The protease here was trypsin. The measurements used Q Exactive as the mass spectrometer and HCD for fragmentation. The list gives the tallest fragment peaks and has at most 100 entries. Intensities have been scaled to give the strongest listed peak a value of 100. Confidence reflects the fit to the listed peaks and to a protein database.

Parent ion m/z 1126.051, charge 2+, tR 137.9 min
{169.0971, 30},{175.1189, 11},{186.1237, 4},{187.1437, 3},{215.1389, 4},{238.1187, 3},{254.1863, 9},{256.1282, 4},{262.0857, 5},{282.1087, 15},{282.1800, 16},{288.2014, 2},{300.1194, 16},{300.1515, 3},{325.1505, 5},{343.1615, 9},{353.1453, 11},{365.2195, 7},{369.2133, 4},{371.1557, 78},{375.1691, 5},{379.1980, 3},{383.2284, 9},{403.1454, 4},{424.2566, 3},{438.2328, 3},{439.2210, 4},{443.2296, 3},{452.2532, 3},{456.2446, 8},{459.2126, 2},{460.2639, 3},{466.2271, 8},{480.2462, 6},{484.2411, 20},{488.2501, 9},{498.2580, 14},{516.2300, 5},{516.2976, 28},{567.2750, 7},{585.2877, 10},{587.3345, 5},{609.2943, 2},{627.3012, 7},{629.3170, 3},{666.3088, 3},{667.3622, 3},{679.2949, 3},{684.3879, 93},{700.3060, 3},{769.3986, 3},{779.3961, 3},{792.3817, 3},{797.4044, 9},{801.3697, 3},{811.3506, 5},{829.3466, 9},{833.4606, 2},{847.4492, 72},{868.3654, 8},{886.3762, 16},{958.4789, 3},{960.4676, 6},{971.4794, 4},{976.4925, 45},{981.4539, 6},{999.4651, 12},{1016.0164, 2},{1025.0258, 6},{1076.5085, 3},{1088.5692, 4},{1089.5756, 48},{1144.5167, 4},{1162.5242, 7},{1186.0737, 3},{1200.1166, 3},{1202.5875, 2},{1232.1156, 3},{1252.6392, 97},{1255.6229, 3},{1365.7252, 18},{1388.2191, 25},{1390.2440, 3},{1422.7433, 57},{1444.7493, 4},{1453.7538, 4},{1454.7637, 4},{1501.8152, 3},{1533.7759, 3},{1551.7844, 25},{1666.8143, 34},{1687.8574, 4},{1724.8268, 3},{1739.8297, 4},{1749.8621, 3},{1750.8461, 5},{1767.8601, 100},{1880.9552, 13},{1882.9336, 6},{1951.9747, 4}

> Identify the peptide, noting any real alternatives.
  DSPAITDEGIYLEYPAPMIR, secure, 99%

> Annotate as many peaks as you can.
internal PA (169.0971) | y1 (175.1189) | internal IT-28 (187.1437) | internal IT (215.1389) | internal SPA-18 (238.1187) | internal SPA (256.1282) | b3-18 (282.1087) | internal PAI (282.1800) | y2 (288.2014) | b3 (300.1194) | a4 (343.1615) | b4-18 (353.1453) | internal SPAI (369.2133) | b4 (371.1557) | internal PAIT (383.2284) | internal TDEG (403.1454) | a5 (456.2446) | b5-18 (466.2271) | b5 (484.2411) | internal PAITD (498.2580) | y4 (516.2976) | b6-18 (567.2750) | b6 (585.2877) | y5 (587.3345) | internal PAITDE (627.3012) | y6-17 (667.3622) | y6 (684.3879) | b8-18 (811.3506) | y7 (847.4492) | b9-18 (868.3654) | b9 (886.3762) | y8-18 (958.4789) | y8 (976.4925) | b10-18 (981.4539) | b10 (999.4651) | y18-18^2 (1016.0164) | y18^2 (1025.0258) | y9 (1089.5756) | b11-18 (1144.5167) | b11 (1162.5242) | y10 (1252.6392) | y11 (1365.7252) | y12 (1422.7433) | y13-18 (1533.7759) | y13 (1551.7844) | y14 (1666.8143) | y15-18 (1749.8621) | y15-17 (1750.8461) | y15 (1767.8601) | y16 (1880.9552) | y17 (1951.9747)

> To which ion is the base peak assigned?
m/z 1767.8601 is labelled y15, which refers to the last 15 residues (TDEGIYLEYPAPMIR), charge 1+.

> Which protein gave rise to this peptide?
Cation efflux system (AcrB/AcrD/AcrF family) (acrD1, O66916), residues 722 to 741.